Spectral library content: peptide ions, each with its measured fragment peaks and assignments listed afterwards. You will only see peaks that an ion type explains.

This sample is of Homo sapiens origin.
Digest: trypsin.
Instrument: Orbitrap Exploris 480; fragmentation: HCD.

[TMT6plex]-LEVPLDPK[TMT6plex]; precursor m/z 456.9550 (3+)
mass:183.149 abundance:13 label:int PL-CO
mass:211.144 abundance:5 label:int PL
mass:230.170 abundance:22 label:intact tag
mass:237.168 abundance:31 label:y2 2+
mass:315.258 abundance:5 label:a1
mass:326.171 abundance:19 label:int EVP
mass:343.255 abundance:12 label:b1
mass:359.252 abundance:1 label:y1-NH3
mass:376.276 abundance:45 label:y1
mass:444.303 abundance:12 label:a2
mass:455.318 abundance:1 label:y2-H2O
mass:472.296 abundance:94 label:b2
mass:473.328 abundance:100 label:y2
mass:543.370 abundance:22 label:a3
mass:571.365 abundance:97 label:b3
mass:588.353 abundance:8 label:y3
mass:668.419 abundance:2 label:b4
mass:701.435 abundance:1 label:y4
mass:753.506 abundance:1 label:a5
mass:781.494 abundance:2 label:b5
mass:896.534 abundance:3 label:b6
Confidence: very strong

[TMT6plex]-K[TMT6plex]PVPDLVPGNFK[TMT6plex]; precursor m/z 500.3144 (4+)
mass:120.080 abundance:13 label:imm. F
mass:155.082 abundance:6 label:int PG
mass:197.129 abundance:2 label:int PV
mass:213.087 abundance:2 label:int PD
mass:230.170 abundance:12 label:intact tag
mass:269.125 abundance:5 label:int PGN
mass:294.219 abundance:2 label:b1 2+
mass:376.276 abundance:17 label:y1
mass:387.723 abundance:4 label:y5-NH3 2+
mass:392.278 abundance:9 label:b3 2+
mass:396.232 abundance:7 label:y5 2+
mass:498.318 abundance:100 label:b5 2+
mass:523.341 abundance:7 label:y2
mass:554.859 abundance:22 label:b6 2+
mass:587.429 abundance:6 label:b1
mass:604.395 abundance:5 label:b7 2+
mass:637.387 abundance:7 label:y3
mass:677.385 abundance:4 label:y4-NH3
mass:694.410 abundance:13 label:y4
mass:791.462 abundance:13 label:y5
mass:995.632 abundance:3 label:b5
Confidence: very strong

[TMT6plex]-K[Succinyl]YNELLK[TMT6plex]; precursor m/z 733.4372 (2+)
mass:230.170 abundance:100 label:intact tag
mass:358.267 abundance:9 label:y1-H2O
mass:376.275 abundance:63 label:y1
mass:430.286 abundance:25 label:a1
mass:458.280 abundance:47 label:b1
mass:489.359 abundance:31 label:y2
mass:602.443 abundance:22 label:y3
mass:621.346 abundance:17 label:b2
mass:724.428 abundance:7 label:parent-H2O 2+
mass:724.926 abundance:17 label:parent-NH3 2+
mass:731.490 abundance:12 label:y4
mass:735.384 abundance:16 label:b3
mass:836.431 abundance:11 label:a4
mass:845.530 abundance:23 label:y5
mass:864.429 abundance:37 label:b4
mass:949.520 abundance:6 label:a5
mass:977.516 abundance:30 label:b5
mass:1008.595 abundance:42 label:y6
mass:1090.599 abundance:20 label:b6
Confidence: strong

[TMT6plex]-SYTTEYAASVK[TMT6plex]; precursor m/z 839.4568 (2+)
mass:230.170 abundance:100 label:intact tag
mass:289.206 abundance:8 label:a1
mass:317.201 abundance:22 label:b1
mass:376.275 abundance:37 label:y1
mass:452.269 abundance:8 label:a2
mass:475.344 abundance:11 label:y2
mass:480.265 abundance:21 label:b2
mass:562.376 abundance:28 label:y3
mass:581.314 abundance:14 label:b3
mass:633.411 abundance:19 label:y4
mass:682.363 abundance:7 label:b4
mass:704.449 abundance:16 label:y5
mass:783.409 abundance:8 label:a5
mass:793.391 abundance:7 label:b5-H2O
mass:811.400 abundance:31 label:b5
mass:830.458 abundance:7 label:parent-H2O 2+
mass:867.511 abundance:16 label:y6
mass:974.458 abundance:22 label:b6
mass:1045.503 abundance:24 label:b7
mass:1097.594 abundance:7 label:y8
mass:1098.605 abundance:7 label:y8 isotope
mass:1116.542 abundance:17 label:b8
mass:1203.580 abundance:7 label:b9
Confidence: very strong

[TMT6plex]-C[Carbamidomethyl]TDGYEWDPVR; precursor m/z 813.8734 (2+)
mass:112.087 abundance:9 label:imm. R-NH3
mass:133.043 abundance:15 label:imm. C(cam)
mass:136.076 abundance:20 label:imm. Y
mass:158.092 abundance:10 label:y1-NH3
mass:175.119 abundance:63 label:y1
mass:230.170 abundance:89 label:intact tag
mass:354.213 abundance:14 label:y3-NH3
mass:371.239 abundance:100 label:y3
mass:390.203 abundance:9 label:b1
mass:606.276 abundance:27 label:b3
mass:663.289 abundance:10 label:b4
mass:798.362 abundance:9 label:a5
mass:826.353 abundance:8 label:b5
mass:955.411 abundance:19 label:b6
mass:1021.472 abundance:15 label:y8
mass:1256.521 abundance:23 label:b8
Confidence: very strong